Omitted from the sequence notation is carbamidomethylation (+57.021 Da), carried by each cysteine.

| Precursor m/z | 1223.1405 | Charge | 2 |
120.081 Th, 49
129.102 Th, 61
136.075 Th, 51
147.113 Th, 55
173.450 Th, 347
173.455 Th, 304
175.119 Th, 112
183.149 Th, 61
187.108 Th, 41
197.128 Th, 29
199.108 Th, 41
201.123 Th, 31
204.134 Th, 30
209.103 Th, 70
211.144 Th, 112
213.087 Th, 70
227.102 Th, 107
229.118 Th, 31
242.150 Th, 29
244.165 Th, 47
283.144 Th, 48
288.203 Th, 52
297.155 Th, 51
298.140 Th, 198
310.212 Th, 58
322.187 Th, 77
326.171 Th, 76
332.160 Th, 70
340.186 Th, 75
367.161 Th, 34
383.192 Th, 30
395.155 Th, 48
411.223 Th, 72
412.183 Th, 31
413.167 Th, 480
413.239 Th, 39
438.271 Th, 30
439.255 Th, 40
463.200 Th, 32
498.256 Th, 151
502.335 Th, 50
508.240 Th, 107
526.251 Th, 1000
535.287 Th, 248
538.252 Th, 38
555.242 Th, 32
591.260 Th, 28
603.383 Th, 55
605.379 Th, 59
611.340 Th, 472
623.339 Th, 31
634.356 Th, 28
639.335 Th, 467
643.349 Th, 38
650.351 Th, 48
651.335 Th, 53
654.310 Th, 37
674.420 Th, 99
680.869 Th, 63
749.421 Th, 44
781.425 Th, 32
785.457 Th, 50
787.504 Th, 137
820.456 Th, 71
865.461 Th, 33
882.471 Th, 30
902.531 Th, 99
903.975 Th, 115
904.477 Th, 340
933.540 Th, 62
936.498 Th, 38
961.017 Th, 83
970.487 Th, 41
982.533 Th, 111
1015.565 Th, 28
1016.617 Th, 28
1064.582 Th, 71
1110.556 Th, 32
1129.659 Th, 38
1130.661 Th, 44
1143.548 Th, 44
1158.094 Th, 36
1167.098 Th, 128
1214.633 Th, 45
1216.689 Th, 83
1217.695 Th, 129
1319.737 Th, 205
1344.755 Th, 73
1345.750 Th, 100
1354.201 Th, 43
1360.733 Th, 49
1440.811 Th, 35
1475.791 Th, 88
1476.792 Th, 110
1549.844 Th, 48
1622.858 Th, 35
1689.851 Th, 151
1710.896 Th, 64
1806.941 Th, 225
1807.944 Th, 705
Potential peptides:
* IPEADIPSFMQSNIDLATTILR (confidence 99%)
Modified residues: none
Formula: C108H177N27O35S
Monoisotopic mass: 2444.2621 Da
Mass error: +1.8 ppm
Share of listed intensity explained: 50%
Cleavages seen: 17 of 21
Protein: Periplasmic phospholipid-binding protein (SMUL_0560, A0AA86DYW3)
Location: 21-42
Protein's organism: Sulfurospirillum multivorans
Measured neutral mass: 2444.266 Da
Termini: one end was not made by the enzyme
Stretches of unproven order: I1-P2, P7-S8, N13-I14, T19-I20
Annotation: 526.251 [b5]; 413.167 [int PEAD]; 611.340 [a6]; 639.335 [b6]; 1806.941 [y16]; 298.140 [int PEA]; 498.256 [a5]; 787.504 [y7]; 903.975 [y16^2+]; 211.144 [b2]; 175.119 [y1]; 1476.792 [y13 isotope]; 508.240 [b5-18]; 1345.750 [y12 isotope]; 674.420 [y6]; 902.531 [y8]; 1475.791 [y13]; 1216.689 [y11]; 326.171 [int DIP]; 340.186 [b3]; 1344.755 [y12]; 411.223 [b4]; 332.160 [int PSF]; 183.149 [a2]; 603.383 [y5]; 288.203 [y2]; 502.335 [y4]; 120.081 [immonium F]; 1214.633 [precursor-17^2+]; 1130.661 [y10 isotope]; 970.487 [b9]; 413.239 [int IDLA]; 1129.659 [y10]; 1158.094 [y21-17^2+]; 1622.858 [y14]; 463.200 [int PSFM]; 591.260 [int PSFMQ]

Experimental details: The study's record names Sulfurospirillum multivorans and Sulfurospirillum cavolei NBRC 109482. Proteomics of Sulfurospirillum multivorans and Sulfurospirillum cavolei to study fermentative hydrogen production. Cells were grown on pyruvate alone (fermentation) or pyruvate with fumarate as electron acceptor (respiration), and their proteomes were compared to identify the hydrogenase and enzymes involved in fermentation. The sample: material: cells; extract: crude extract, short SDS gel cleanup. The protein sample was treated with trypsin for digestion. The peptide ions were fragmented by HCD; the mass spectrometer was Orbitrap Fusion.